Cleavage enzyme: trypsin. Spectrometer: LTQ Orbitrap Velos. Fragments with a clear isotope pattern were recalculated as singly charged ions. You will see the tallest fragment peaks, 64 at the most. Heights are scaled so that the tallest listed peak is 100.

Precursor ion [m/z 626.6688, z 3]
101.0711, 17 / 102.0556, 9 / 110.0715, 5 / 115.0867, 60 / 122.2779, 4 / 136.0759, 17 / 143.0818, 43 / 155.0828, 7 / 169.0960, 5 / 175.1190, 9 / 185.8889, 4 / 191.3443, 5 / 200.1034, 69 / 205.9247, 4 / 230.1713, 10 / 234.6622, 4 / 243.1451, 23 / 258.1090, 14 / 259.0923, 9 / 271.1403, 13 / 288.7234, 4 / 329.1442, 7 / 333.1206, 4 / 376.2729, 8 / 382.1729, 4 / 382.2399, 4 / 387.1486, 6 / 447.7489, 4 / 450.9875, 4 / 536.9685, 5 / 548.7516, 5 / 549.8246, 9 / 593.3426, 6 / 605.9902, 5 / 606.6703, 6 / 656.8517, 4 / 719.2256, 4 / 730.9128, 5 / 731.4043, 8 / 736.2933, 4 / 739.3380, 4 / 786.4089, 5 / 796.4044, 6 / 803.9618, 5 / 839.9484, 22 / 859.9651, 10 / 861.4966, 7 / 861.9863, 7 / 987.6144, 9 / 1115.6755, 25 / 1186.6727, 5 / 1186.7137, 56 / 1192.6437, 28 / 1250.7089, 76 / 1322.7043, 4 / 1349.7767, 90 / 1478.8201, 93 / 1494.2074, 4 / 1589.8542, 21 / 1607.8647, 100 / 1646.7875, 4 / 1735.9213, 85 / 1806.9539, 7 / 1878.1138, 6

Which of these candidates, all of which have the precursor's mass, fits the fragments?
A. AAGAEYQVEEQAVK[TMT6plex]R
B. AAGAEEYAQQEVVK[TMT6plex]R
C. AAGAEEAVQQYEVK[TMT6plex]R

B, peptide AAGAEEYAQQEVVK[TMT6plex]R. Matching b and y ions: 9 for A, 13 for B and 10 for C.

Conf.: 99%
Labelled peaks:
175.1190: y1
987.6144: y6
1115.6755: y7
1186.7137: y8
1349.7767: y9
1478.8201: y10
1607.8647: y11
839.9484: y12++
1735.9213: y13
1806.9539: y14
143.0818: b2
200.1034: b3
271.1403: b4
549.8246: y7-NH3++
730.9128: y10-H2O++
731.4043: y10-NH3++
1589.8542: y11-H2O
382.1729: b5-H2O
115.0867: a2
243.1451: a4
258.1090: QE internal
259.0923: EE internal
329.1442: AGAE internal
387.1486: GAEE internal
101.0711: imm. Q
102.0556: imm. E
136.0759: imm. Y
230.1713: whole tag